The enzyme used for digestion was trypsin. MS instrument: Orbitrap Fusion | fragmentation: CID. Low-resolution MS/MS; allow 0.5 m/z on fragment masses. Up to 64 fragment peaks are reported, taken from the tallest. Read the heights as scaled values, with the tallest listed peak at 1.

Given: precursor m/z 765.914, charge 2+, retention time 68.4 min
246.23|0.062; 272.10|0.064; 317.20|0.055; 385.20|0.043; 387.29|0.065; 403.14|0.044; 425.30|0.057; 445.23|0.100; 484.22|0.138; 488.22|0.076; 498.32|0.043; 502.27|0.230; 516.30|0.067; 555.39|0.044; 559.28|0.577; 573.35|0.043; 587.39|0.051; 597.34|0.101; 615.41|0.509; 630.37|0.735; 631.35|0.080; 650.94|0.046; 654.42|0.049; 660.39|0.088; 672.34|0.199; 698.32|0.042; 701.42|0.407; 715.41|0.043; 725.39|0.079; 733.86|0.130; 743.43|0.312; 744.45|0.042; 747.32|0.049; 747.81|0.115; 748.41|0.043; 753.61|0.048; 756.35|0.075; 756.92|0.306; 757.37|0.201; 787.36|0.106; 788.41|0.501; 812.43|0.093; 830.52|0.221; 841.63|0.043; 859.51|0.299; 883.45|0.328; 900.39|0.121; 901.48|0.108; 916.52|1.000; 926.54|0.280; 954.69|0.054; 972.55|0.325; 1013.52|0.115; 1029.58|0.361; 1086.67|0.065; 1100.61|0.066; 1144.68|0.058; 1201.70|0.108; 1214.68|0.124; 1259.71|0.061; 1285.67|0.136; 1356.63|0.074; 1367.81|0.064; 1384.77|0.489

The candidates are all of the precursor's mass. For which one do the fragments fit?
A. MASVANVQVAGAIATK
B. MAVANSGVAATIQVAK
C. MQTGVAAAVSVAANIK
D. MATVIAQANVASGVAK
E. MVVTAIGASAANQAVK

Which one? E, MVVTAIGASAANQAVK. Match counts for b and y ions: 3 for A, 8 for B, 6 for C, 9 for D and 24 for E.

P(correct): 99%
Peak labels: 246.23 (y2); 317.20 (y3); 445.23 (y4); 559.28 (y5); 630.37 (y6); 701.42 (y7); 788.41 (y8); 859.51 (y9); 916.52 (y10); 1029.58 (y11); 1100.61 (y12); 1201.70 (y13); 650.94 (y14++); 502.27 (b5); 615.41 (b6); 672.34 (b7); 743.43 (b8); 830.52 (b9); 972.55 (b11); 1086.67 (b12); 1214.68 (b13); 1285.67 (b14); 1384.77 (b15); 484.22 (b5-H2O); 597.34 (b6-H2O); 654.42 (b7-H2O); 725.39 (b8-H2O); 812.43 (b9-H2O); 883.45 (b10-H2O); 1367.81 (b15-NH3); 587.39 (a6); 715.41 (a8); 756.92 (prec-H2O++); 631.35 (y6 isotope); 744.45 (b8 isotope)